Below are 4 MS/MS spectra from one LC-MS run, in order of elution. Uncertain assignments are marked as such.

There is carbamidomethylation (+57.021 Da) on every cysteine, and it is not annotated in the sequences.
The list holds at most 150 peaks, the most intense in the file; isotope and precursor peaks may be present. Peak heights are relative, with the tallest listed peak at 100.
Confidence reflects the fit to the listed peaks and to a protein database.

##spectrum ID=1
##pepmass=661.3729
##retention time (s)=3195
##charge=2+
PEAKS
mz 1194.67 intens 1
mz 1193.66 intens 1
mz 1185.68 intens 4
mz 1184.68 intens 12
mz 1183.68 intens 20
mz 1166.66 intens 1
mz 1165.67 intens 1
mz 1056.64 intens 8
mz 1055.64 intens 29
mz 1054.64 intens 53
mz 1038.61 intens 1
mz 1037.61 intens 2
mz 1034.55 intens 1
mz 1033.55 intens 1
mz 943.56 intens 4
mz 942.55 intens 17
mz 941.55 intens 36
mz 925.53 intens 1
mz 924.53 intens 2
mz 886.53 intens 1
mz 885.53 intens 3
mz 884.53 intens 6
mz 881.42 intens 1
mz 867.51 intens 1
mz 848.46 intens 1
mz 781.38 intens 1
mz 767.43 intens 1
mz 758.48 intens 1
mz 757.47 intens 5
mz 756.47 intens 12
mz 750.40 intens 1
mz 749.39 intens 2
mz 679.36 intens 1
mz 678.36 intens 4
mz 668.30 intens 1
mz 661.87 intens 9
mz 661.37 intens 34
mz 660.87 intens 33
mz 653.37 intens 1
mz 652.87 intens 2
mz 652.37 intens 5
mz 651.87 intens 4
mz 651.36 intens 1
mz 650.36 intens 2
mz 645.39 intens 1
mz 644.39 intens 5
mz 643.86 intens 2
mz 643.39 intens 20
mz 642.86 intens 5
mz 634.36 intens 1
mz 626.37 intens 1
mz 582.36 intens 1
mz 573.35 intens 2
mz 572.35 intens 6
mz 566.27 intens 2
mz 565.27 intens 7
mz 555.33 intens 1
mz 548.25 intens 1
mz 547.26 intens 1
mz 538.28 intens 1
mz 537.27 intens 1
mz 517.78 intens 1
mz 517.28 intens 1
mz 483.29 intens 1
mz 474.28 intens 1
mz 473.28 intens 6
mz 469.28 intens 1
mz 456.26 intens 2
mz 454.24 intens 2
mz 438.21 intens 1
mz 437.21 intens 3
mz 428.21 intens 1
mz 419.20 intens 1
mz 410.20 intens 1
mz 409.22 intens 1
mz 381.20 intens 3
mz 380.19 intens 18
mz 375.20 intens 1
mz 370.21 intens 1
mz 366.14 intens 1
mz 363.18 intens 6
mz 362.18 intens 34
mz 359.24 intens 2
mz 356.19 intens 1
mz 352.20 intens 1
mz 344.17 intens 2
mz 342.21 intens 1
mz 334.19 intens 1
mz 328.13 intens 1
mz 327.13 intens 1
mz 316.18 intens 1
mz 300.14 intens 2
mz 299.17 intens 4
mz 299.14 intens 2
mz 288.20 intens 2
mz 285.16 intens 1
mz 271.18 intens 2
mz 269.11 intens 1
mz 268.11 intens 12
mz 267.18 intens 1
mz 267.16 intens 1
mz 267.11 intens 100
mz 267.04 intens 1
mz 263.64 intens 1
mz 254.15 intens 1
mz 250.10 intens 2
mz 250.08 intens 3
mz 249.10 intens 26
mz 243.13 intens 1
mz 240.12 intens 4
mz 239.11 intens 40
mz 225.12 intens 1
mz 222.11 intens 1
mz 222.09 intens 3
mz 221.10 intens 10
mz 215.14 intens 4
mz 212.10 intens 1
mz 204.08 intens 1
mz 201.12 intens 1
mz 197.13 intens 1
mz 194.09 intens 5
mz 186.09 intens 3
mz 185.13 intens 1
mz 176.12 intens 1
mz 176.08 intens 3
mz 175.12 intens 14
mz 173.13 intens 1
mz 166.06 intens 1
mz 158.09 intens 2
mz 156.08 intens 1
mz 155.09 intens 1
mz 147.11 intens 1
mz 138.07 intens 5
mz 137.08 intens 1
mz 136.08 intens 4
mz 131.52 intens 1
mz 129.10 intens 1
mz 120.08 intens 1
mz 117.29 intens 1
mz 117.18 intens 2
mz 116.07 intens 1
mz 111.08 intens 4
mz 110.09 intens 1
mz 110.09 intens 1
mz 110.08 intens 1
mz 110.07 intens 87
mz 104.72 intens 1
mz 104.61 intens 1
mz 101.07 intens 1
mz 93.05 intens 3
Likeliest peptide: HEIGQIAVNALR via the M+1 peak (99%)
Elemental formula: C57H97N19O17
Peaks accounted for:
b2 267.11
Imm-H 110.07
y10 1054.64
a2 239.11
y9 941.55
precursor^2 M+1 661.37
b3-H2O 362.18
precursor^2 660.87
y10 M+1 1055.64
b2-H2O 249.10
y6 643.39
y11 1183.68
b3 380.19
y9 M+1 942.55
y1 175.12
y11 M+1 1184.68
y7 756.47
b2 M+1 268.11
precursor^2 M+2 661.87
y10 M+2 1056.64
b5 565.27
b3-H2O M+1 363.18
y4 473.28
y5 572.35
y8 884.53
precursor-H2O^2 M+1 652.37
y6 M+1 644.39
y7 M+1 757.47
precursor-H2O^2 651.87
int. EI-CO 215.14
y11 M+2 1185.68
int. IGQ 299.17
y9 M+2 943.56
a2 M+1 240.12
b6 678.36
b3 M+1 381.20
b4 437.21
int. GQ 186.09
y8 M+1 885.53
precursor-H2O^2 M+2 652.87
b7 749.39
y3 359.24
y4-NH3 456.26
a6 650.36
y10-NH3 1037.61
y2-NH3 271.18
b5 M+1 566.27
y1-NH3 158.09
y2 288.20
b2-H2O M+1 250.10
y9-NH3 924.53
y5 M+1 573.35
b6 M+1 679.36
a3 352.20
y11-H2O 1165.67
y11-H2O M+1 1166.66
int. GQIA 370.21
y4 M+1 474.28
int. AVN 285.16
b7 M+1 750.40
b8 848.46
int. EI-H2O 225.12
a5 537.27
precursor-H2O^2 M+3 653.37
int. AVNA 356.19
b7^2 375.20
int. EI 243.13
y10-NH3 M+1 1038.61
b4-H2O 419.20
b5-NH3 548.25
int. EIGQ 428.21
b10^2 517.28
y3-NH3 342.21
y8-NH3 867.51
b10 1033.55
y9-NH3 M+1 925.53
a6 M+1 651.36
b2 M+2 269.11
a4 409.22
y7 M+2 758.48
y1 M+1 176.12
Imm-Q 101.07
b10^2 M+1 517.78
y6 M+2 645.39
b5-H2O 547.26
b10 M+1 1034.55
y8 M+2 886.53
y5-NH3 555.33
int. IA 185.13

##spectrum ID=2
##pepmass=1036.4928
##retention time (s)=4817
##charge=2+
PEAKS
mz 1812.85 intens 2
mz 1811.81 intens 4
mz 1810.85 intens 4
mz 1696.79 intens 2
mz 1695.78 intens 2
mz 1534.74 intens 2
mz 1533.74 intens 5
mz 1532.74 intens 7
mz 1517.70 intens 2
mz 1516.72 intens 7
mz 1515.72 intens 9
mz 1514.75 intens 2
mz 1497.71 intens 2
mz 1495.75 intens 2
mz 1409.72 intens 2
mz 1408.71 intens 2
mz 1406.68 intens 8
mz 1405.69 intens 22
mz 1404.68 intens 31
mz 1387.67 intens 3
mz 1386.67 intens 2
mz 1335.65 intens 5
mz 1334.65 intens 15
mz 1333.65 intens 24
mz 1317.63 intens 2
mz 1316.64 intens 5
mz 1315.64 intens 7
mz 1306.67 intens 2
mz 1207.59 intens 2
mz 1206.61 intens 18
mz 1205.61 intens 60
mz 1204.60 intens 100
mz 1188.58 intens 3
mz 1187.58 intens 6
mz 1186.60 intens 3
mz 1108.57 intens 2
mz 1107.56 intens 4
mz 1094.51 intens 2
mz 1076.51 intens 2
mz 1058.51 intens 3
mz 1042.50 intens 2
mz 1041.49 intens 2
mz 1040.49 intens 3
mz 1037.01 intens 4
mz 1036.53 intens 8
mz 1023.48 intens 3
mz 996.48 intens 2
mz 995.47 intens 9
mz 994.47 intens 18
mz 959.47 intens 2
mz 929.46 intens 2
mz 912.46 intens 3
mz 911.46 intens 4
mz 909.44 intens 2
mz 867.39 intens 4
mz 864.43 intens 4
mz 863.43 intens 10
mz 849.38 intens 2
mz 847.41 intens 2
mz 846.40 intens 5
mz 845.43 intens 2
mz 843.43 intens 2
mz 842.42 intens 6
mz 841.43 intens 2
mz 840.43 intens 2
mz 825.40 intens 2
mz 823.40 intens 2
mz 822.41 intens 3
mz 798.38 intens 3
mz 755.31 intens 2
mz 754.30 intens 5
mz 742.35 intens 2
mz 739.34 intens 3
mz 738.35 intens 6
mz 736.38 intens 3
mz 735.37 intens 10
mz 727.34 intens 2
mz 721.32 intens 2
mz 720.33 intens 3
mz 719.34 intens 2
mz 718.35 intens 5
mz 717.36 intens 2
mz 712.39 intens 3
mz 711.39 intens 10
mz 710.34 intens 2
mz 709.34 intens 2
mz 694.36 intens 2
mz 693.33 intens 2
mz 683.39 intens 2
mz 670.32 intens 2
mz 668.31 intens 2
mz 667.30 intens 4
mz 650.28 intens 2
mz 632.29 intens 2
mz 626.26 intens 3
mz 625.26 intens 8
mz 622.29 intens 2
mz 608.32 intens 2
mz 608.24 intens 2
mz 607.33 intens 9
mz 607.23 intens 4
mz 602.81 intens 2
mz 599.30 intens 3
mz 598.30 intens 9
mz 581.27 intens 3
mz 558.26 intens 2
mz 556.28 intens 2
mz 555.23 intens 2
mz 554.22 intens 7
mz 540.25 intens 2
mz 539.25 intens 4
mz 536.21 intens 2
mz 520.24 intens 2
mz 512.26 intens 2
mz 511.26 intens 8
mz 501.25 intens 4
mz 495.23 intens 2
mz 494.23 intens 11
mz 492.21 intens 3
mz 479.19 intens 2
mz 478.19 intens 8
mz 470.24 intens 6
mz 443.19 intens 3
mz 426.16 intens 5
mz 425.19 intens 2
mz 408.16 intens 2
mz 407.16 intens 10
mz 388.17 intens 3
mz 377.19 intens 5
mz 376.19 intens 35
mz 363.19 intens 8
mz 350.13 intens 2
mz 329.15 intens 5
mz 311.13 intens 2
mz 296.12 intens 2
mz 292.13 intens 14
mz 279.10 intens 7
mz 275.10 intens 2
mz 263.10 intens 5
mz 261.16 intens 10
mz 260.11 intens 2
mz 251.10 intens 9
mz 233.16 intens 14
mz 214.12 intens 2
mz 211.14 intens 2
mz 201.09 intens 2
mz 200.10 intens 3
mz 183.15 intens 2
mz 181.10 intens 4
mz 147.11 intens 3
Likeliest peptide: IFDYQAEPIMQQLMSEK via the M+1 peak (99%)
Elemental formula: C92H143N21O29S2
Peaks accounted for:
y10 1204.60
y10 M+1 1205.61
b3 376.19
y12 1404.68
y11 1333.65
y12 M+1 1405.69
y8 994.47
y10 M+2 1206.61
y11 M+1 1334.65
int. YQ 292.13
a2 233.16
y4 494.23
int. PIMQQL 711.39
y6 735.37
b2 261.16
y7 863.43
int. DYQ 407.16
int. DY-CO 251.10
y13-NH3 1515.72
int. PIMQQ 598.30
y8 M+1 995.47
int. DYQA 478.19
a4 511.26
y3 363.19
y12 M+2 1406.68
y13 1532.74
int. FDYQ 554.22
y11-H2O 1315.64
int. DY 279.10
y13-NH3 M+1 1516.72
y10-NH3 1187.58
int. PIMQ 470.24
b6 738.35
int. FDY 426.16
y13 M+1 1533.74
y7-NH3 846.40
y11 M+2 1335.65
y6-NH3 718.35
y11-H2O M+1 1316.64
int. FD 263.10
b3 M+1 377.19
int. QAE 329.15
b4 539.25
int. IMQQ 501.25
b7 867.39
y7 M+1 864.43
y9 1107.56
y10-NH3 M+1 1188.58
y10-H2O 1186.60
b6-H2O 720.33
int. MQQ 388.17
int. YQAE 492.21
int. PIMQQL M+1 712.39
int. PIMQQ M+1 599.30
int. QA 200.10
y12-NH3 1387.67
y1 147.11
int. DYQ M+1 408.16
b5-NH3 650.28
b6-NH3 721.32
int. PI-CO 183.15
y8 M+2 996.48
y4 M+1 495.23
a4 M+1 512.26
int. PI 211.14
int. DYQA M+1 479.19
y13 M+2 1534.74
y6-H2O 717.36
y12-H2O 1386.67
b4 M+1 540.25
y9 M+1 1108.57
int. MQ 260.11
y7-H2O 845.43
y7-NH3 M+1 847.41
y10^2 602.81
int. AE 201.09
int. FDYQ M+1 555.23
int. QAE-H2O 311.13
b7-H2O 849.38

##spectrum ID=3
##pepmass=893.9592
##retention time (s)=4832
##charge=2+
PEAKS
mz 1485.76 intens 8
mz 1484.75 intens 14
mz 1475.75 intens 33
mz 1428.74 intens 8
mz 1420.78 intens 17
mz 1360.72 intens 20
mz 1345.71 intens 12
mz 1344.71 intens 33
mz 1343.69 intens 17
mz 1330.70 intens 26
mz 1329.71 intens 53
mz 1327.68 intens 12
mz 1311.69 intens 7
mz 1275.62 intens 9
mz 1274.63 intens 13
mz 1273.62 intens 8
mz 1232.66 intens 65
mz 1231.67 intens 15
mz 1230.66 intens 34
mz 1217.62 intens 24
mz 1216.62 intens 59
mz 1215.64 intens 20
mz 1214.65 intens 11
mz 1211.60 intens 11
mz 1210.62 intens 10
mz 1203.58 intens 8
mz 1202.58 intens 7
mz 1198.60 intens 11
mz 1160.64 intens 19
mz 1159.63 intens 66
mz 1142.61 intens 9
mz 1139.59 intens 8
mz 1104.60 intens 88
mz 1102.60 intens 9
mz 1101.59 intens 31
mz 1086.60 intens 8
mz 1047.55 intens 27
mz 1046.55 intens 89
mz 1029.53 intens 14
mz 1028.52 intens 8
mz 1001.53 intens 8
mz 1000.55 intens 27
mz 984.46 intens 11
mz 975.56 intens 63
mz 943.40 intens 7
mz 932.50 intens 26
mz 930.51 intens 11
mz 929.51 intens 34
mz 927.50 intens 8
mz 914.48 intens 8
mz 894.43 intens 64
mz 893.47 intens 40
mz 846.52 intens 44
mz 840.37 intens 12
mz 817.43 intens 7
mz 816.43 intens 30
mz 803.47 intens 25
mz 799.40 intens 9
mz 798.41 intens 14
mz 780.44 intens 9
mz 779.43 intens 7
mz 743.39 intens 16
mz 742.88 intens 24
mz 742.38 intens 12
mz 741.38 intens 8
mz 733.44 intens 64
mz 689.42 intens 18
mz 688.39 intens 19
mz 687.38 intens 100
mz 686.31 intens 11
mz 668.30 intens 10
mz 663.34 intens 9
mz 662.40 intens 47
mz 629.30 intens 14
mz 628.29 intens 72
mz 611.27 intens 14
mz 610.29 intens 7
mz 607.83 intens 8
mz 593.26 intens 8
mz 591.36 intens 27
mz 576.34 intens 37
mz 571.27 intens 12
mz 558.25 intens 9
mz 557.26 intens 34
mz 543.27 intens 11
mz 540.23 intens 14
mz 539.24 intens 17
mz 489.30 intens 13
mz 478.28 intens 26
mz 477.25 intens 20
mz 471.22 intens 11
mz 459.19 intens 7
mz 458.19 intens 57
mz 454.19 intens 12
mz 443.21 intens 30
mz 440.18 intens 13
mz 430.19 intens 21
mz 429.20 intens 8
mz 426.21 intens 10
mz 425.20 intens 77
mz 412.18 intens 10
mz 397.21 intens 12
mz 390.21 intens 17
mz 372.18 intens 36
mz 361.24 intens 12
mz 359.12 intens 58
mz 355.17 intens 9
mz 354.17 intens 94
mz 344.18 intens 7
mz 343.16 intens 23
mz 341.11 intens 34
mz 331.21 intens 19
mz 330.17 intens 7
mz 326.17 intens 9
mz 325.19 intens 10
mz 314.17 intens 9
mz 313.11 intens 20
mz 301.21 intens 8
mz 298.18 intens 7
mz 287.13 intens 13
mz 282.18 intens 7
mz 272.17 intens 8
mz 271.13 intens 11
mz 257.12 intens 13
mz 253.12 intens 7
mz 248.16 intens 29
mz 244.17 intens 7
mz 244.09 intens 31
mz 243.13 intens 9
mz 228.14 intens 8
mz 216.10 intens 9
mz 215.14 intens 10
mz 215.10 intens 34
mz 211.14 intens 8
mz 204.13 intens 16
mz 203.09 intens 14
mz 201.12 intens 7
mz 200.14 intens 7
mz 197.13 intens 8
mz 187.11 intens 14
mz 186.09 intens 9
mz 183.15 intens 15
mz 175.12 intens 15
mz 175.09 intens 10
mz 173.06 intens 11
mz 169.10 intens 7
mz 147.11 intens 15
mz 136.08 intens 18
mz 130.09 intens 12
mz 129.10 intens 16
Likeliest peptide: N(deam)GADVIDTAIEPLSWGK (90%)
Elemental formula: C79H123N19O28
Peaks accounted for:
y6 687.38
y11 1216.62
b4 359.12
b5 458.19
y12 1329.71
y8 929.51
b4-H2O 341.11
y10 1101.59
b3 244.09
y7 816.43
int. DVID 443.21
y9 1000.55
y12 M+1 1330.70
y11 M+1 1217.62
int. GADV 343.16
a5 430.19
y4 477.25
y6 M+1 688.39
y3 390.21
y1-H2O 129.10
y2 204.13
y1 147.11
y2-NH3 187.11
y7-H2O 798.41
b5-H2O 440.18
y1-NH3 130.09
b9-H2O 840.37
b6 571.27
b7 686.31
b2 173.06
y11-H2O 1198.60
a6 543.27
b7-H2O 668.30
int. AIE 314.17
y7-NH3 799.40
a3 216.10
y10 M+1 1102.60
y12-H2O 1311.69
int. PLS 298.18
y7 M+1 817.43
int. IDT 330.17
b5 M+1 459.19

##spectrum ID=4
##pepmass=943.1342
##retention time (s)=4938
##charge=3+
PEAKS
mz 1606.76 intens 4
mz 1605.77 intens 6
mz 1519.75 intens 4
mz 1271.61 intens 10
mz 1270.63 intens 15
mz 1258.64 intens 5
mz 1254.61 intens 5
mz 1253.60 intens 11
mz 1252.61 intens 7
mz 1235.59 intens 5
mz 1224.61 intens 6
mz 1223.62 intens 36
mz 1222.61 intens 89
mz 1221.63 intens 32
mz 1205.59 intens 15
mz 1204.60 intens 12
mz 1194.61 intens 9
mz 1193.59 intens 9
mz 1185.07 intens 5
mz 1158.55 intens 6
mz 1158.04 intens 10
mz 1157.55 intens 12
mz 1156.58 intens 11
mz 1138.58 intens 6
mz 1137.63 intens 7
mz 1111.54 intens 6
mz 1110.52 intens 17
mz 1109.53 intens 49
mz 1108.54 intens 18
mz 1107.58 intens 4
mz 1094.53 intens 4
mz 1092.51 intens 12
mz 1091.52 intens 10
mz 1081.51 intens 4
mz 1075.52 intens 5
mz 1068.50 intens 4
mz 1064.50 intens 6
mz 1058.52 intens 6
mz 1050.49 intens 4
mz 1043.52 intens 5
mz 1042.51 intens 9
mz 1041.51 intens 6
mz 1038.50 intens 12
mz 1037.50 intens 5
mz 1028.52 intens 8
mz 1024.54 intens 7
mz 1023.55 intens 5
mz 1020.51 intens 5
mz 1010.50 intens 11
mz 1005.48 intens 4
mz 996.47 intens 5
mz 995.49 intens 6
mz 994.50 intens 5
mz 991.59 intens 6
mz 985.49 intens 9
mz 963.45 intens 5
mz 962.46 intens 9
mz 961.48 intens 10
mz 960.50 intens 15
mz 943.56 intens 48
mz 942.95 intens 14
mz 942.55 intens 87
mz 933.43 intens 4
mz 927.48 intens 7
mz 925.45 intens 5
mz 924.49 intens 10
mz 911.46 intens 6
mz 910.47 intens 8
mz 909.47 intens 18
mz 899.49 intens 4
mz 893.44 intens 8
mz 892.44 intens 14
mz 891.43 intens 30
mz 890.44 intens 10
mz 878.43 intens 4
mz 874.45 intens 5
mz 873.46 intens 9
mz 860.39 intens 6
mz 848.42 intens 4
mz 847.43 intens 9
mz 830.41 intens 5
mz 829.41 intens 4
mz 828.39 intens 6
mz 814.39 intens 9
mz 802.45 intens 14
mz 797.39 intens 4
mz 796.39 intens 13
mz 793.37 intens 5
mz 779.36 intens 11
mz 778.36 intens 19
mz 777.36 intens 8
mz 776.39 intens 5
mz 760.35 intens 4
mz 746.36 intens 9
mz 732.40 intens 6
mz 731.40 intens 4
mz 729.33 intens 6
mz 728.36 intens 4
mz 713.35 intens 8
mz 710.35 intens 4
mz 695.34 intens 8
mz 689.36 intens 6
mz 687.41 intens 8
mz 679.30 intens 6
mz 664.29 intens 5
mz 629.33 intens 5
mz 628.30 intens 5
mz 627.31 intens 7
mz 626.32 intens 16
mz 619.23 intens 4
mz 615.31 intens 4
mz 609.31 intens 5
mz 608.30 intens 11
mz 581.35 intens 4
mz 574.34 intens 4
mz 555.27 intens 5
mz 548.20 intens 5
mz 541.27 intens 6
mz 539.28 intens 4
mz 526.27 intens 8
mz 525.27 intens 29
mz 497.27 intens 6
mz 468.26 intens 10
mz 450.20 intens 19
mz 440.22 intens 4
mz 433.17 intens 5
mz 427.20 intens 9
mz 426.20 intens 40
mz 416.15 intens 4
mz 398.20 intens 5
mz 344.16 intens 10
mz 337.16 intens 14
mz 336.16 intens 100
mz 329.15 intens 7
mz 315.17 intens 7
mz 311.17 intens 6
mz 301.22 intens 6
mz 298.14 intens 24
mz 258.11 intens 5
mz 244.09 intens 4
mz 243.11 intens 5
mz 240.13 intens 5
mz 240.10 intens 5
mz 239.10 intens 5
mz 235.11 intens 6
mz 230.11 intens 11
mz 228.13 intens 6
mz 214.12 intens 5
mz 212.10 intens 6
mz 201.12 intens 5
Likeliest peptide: N(deam)FSADKNIFAIPAEQVTSTITQNPGY (80%)
Peaks accounted for:
y3 336.16
b11 1222.61
b10 1109.53
int. PAEQ 426.20
b11 M+1 1223.62
b8 891.43
int. PAEQV 525.27
int. PAE 298.14
y4 450.20
int. PAEQVT 626.32
b11-NH3 1205.59
y3 M+1 337.16
b8 M+1 892.44
b11-H2O 1204.60
b9 1038.50
b10-NH3 1092.51
a9 1010.50
b10-H2O 1091.52
int. TQN 344.16
int. PAEQ M+1 427.20
y9-H2O 962.46
b8 M+2 893.44
int. PAEQV M+1 526.27
int. ADK 315.17
int. PAEQVT M+1 627.31
int. AEQ 329.15
b11 M+2 1224.61
y15 1605.77
y10-NH3 1064.50
y6 679.30
a2 235.11
y4-NH3 433.17
y9-NH3 963.45
y2 239.10
b6 664.29
b10^2 555.27
y10 1081.51
b14 1519.75

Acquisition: Species: Segatella baroniae B14. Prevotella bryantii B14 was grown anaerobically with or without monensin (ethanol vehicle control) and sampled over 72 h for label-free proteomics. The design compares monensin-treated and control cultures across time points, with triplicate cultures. Experimental condition: strain: B14; material: cells; medium: M2-B. The protease here was trypsin. The spectra come from Q Exactive HF, and fragmentation was by HCD.